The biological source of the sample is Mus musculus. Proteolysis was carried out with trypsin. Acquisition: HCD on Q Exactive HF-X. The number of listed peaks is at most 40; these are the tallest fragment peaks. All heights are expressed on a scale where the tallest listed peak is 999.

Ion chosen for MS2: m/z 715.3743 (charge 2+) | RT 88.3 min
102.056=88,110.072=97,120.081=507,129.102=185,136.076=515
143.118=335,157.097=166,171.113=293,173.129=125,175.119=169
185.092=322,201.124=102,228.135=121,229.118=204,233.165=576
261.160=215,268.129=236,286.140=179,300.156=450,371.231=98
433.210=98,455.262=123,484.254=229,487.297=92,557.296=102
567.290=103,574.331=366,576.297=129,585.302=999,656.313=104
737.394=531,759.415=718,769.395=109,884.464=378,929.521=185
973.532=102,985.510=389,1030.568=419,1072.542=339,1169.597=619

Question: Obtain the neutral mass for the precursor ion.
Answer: 1428.734 Da [(m/z − 1.00728) × 2].

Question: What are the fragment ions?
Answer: 175.119 -> y1 +R, 487.297 -> y4 +AQL, 574.331 -> y5 +S, 737.394 -> y6 +Y, 884.464 -> y7 +F, 985.510 -> y8 +T, 1072.542 -> y9 +S, 1169.597 -> y10 +P, 585.302 -> y10^2+, 261.160 -> b2 +LF, 484.254 -> y8-H2O^2+, 576.297 -> y10-H2O^2+, 233.165 -> a2, 157.097 -> internal PS-CO, 185.092 -> internal PS, 268.129 -> internal PST-H2O, 286.140 -> internal PST, 433.210 -> internal FPST, 120.081 -> imm(F), 136.076 -> imm(Y)

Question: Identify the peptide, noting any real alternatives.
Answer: LFPSTFYSAQLR, probability 90%

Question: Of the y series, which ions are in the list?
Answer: y1, y4, y5, y6, y7, y8, y9 and y10.

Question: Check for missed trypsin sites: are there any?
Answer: No.

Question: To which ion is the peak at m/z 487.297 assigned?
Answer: The peak at m/z 487.297 comes from y4, that is, the last 4 residues (AQLR), charge 1+.

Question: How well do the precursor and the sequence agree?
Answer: Compared with the calculated m/z (715.3774), the error amounts to -4.3 ppm.